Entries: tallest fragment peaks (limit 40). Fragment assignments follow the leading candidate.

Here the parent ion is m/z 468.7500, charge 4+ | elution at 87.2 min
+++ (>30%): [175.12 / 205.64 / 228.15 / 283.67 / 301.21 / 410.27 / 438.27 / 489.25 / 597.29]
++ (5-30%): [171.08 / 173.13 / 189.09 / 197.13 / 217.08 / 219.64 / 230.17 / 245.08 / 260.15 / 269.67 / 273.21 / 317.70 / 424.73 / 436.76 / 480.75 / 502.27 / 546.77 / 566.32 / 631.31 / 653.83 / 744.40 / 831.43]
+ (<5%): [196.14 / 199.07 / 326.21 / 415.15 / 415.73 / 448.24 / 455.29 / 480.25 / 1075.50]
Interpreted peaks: 171.08 [internal ST-H2O]; 175.12 [y1]; 189.09 [internal ST]; 199.07 [internal TD-H2O]; 217.08 [internal TD]; 219.64 [b2(2+)]; 230.17 [intact tag]; 245.08 [internal DE]; 260.15 [y4(2+)]; 273.21 [a1]; 283.67 [b3(2+)]; 301.21 [b1]; 410.27 [a2]; 415.73 [y7-H2O(2+)]; 424.73 [y7(2+)]; 438.27 [b2]; 448.24 [b6(2+)]; 480.25 [y8-H2O(2+)]; 489.25 [y8(2+)]; 502.27 [y4-NH3]; 546.77 [y9(2+)]; 566.32 [b3]; 597.29 [y10(2+)]; 631.31 [y5-NH3]; 653.83 [y11(2+)]; 744.40 [y6-NH3]; 831.43 [y7-NH3]; 1075.50 [y9-NH3]
Proposed peptide: (tmt)-AHQITDESLESTRR
Estimated probability: 99%
Alternatives: none
Mods: a TMT 6/10/11-plex tag on the N-terminus | Theoretical neutral mass: 1870.9700 Da | Error: +0.5 ppm | Backbone bonds with an ion: 9 of 13 | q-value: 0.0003 | Protein match: Synaptosomal-associated protein 23 (SNAP23, O00161) | Location: 13-26 | Species: Homo sapiens | Order not shown by the fragments: S8-E10, S11-R13

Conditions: Sample source (organism): Homo sapiens. Sample details: material: lung tissue; clinical group: never-smoker lung adenocarcinoma without EGFR or ALK alteration; extract: tryptic peptides, high-pH reversed-phase fraction, global proteome; fraction: 18. Digestion enzyme: trypsin. Spectra from Q Exactive, fragmentation method HCD.